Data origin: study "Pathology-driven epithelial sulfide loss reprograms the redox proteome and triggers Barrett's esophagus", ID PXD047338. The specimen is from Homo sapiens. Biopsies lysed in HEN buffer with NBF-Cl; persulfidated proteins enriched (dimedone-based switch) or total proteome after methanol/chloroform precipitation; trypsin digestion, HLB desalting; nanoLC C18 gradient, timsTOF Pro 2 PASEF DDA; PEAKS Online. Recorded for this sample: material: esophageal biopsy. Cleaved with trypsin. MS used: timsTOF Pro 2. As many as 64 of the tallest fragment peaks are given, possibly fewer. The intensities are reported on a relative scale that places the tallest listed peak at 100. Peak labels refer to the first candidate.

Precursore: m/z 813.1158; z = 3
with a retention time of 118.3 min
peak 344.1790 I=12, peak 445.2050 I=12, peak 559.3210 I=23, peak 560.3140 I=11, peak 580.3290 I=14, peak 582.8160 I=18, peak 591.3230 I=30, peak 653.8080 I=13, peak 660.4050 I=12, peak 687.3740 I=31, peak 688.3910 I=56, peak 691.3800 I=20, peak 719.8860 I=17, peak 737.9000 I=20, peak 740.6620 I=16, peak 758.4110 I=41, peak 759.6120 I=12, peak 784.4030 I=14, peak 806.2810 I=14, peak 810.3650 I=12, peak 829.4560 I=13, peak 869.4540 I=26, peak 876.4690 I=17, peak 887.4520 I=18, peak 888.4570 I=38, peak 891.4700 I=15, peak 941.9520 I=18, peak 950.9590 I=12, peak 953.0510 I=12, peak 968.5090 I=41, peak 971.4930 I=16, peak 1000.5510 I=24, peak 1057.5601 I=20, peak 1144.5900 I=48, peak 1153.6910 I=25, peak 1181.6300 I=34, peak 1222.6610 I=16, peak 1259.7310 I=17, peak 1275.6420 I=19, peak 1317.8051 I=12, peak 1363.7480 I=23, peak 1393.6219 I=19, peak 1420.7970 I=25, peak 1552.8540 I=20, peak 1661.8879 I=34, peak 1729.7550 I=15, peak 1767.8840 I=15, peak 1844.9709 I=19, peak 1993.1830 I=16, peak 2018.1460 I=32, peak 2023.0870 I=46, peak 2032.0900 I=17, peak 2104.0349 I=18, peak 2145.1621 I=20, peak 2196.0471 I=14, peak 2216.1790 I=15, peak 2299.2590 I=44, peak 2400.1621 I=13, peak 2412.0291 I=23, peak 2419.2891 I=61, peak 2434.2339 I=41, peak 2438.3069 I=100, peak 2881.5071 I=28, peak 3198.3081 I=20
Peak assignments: -
Proposed sequence: unknown
Neutral mass: 2436.326 Da